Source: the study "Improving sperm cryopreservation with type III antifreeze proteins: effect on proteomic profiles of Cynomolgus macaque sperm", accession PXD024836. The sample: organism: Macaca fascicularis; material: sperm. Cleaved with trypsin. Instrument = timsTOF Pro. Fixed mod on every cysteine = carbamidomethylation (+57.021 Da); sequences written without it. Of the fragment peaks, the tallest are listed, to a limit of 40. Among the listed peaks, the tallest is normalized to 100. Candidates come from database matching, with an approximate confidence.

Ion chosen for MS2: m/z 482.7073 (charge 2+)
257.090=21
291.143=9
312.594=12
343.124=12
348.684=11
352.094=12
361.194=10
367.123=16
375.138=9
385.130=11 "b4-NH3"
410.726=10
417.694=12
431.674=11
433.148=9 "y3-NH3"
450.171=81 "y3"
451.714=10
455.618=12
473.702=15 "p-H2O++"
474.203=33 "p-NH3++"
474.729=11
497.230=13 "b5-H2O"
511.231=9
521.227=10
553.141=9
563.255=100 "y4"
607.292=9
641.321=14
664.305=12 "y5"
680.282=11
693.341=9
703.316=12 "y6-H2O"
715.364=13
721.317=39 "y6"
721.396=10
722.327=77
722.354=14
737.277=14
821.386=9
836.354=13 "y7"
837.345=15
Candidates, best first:
1) QDGTLCDR | secure
PTMs: only the fixed ones; Chemical formula: C36H61N13O16S; Calculated mass: 963.4080 Da; Bonds covered: 5 of 7; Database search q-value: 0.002; Neutral mass: 963.400 Da; Order taken from the database: C6-R8